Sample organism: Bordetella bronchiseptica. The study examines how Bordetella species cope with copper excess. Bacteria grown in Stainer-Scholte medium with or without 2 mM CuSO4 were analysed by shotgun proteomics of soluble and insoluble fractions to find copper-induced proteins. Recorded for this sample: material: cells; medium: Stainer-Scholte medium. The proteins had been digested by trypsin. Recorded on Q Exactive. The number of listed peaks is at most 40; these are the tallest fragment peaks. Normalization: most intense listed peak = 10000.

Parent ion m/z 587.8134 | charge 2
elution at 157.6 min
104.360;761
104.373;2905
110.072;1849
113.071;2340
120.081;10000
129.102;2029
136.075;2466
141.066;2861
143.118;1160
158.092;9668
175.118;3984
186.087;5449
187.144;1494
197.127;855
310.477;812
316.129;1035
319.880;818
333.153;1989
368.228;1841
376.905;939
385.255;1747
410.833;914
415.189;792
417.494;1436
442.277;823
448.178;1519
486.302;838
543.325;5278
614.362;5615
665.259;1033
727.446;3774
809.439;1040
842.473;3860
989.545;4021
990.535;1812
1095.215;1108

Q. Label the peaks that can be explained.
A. 120.08 (F immonium); 158.09 (a2+); 175.12 (y1+); 186.09 (b2+); 316.13 (b3-NH3+); 333.15 (b3+); 368.23 (y3-NH3+); 385.26 (y3+); 448.18 (b4+); 486.30 (y4+); 543.33 (y5+); 614.36 (y6+); 727.45 (y7+); 842.47 (y8+); 989.55 (y9+)

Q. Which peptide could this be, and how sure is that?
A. NAFDLAGTPLR, very high, 99%

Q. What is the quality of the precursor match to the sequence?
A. The calculated value is m/z 587.8144, and the resulting error is -1.7 ppm.